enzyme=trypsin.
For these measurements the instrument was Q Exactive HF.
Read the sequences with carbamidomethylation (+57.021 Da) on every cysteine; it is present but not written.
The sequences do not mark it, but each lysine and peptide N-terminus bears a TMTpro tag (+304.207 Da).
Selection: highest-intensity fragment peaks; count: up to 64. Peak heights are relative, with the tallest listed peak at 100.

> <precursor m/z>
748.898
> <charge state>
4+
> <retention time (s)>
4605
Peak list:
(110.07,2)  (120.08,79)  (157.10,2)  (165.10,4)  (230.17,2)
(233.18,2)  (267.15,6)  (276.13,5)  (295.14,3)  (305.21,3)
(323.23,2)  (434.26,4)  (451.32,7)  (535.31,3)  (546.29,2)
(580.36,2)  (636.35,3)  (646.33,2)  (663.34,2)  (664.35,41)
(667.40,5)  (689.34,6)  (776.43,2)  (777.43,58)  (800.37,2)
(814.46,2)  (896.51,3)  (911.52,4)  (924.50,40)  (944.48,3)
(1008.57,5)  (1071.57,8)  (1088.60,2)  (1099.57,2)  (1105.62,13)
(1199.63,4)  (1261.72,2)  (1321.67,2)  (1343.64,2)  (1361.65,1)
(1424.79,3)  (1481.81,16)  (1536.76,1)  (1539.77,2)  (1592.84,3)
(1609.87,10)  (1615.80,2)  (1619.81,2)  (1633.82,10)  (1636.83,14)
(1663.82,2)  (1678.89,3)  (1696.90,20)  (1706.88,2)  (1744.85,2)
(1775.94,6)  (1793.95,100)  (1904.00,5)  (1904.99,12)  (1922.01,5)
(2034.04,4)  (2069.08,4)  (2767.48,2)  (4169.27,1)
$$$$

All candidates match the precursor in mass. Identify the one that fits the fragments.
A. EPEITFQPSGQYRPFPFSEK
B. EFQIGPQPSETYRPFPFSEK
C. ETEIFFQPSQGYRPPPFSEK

Candidate C. How many b and y ions match? 6 for A, 6 for B and 23 for C.

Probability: 0.99
Ion assignments: {"y1": 451.32, "y2": 580.36, "y3": 667.40, "y4": 814.46, "y5": 911.52, "y6": 1008.57, "y7": 1105.62, "y8": 1261.72, "y9": 1424.79, "y10": 1481.81, "y11": 1609.87, "y12": 1696.90, "y13": 1793.95, "y14": 1922.01, "y15": 2069.08, "b1": 434.26, "b2": 535.31, "b3": 664.35, "b4": 777.43, "b5": 924.50, "b6": 1071.57, "b7": 1199.63, "b13++": 944.48, "y7-NH3": 1088.60, "y11-NH3": 1592.84, "y12-H2O": 1678.89, "y13-H2O": 1775.94, "y14-H2O": 1904.00, "y14-NH3": 1904.99, "y16-H2O++": 1099.57, "b3-H2O": 646.33, "a3": 636.35, "a5": 896.51, "internal FF-CO": 267.15, "internal FQ": 276.13, "internal FF": 295.14, "internal PSQGYR": 689.34, "immonium F": 120.08, "whole tag": 305.21}